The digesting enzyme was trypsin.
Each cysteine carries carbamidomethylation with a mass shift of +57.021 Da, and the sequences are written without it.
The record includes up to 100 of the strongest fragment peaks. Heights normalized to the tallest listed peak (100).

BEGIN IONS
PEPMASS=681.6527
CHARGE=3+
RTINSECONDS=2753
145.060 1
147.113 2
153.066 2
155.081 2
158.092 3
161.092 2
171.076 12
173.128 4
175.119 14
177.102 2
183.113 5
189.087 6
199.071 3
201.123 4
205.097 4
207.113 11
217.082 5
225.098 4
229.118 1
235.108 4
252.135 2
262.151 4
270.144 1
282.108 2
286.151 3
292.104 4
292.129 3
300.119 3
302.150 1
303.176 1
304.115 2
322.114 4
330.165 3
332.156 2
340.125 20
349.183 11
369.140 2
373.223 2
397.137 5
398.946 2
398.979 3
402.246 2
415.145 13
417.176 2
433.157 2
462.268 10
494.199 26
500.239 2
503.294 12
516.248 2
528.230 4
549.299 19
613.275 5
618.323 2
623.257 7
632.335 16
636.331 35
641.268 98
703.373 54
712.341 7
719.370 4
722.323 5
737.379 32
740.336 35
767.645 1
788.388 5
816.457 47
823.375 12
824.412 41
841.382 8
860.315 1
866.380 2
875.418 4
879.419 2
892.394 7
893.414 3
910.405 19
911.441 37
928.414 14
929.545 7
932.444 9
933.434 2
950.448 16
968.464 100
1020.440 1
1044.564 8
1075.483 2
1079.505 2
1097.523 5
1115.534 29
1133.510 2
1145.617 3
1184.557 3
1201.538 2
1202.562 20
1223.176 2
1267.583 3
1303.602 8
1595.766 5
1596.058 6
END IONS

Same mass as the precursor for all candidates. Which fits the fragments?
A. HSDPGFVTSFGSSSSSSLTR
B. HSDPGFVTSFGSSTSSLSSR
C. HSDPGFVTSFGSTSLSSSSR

B

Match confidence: 99%
Annotated peaks: {"145.060": "GS internal", "155.081": "PG internal", "158.092": "y1-NH3+", "161.092": "TS-CO internal", "171.076": "TS-H2O internal", "173.128": "VT-CO internal", "175.119": "y1+", "177.102": "GF-CO internal", "183.113": "VT-H2O internal", "189.087": "TS internal", "201.123": "VT internal", "205.097": "GF internal", "207.113": "SF-CO internal", "225.098": "b2+", "235.108": "SF internal", "262.151": "y2+", "282.108": "SDP-H2O internal", "292.129": "SFG internal", "300.119": "SDP internal", "302.150": "PGF internal", "322.114": "b3-H2O+", "332.156": "y3-NH3+", "340.125": "b3+", "349.183": "y3+", "417.176": "DPGF internal", "462.268": "y4+", "494.199": "b5+", "549.299": "y5+", "613.275": "a6+", "618.323": "y6-H2O+", "623.257": "b6-H2O+", "636.331": "y6+", "641.268": "b6+", "712.341": "a7+", "719.370": "y7-H2O+", "722.323": "b7-H2O+", "737.379": "y7+", "740.336": "b7+", "823.375": "b8-H2O+", "824.412": "y8+", "841.382": "b8+", "910.405": "b9-H2O+", "911.441": "y9+", "928.414": "b9+", "950.448": "y10-H2O+", "968.464": "y10+", "1075.483": "b10+", "1097.523": "y11-H2O+", "1115.534": "y11+", "1184.557": "y12-H2O+", "1202.562": "y12+", "1303.602": "y13+"}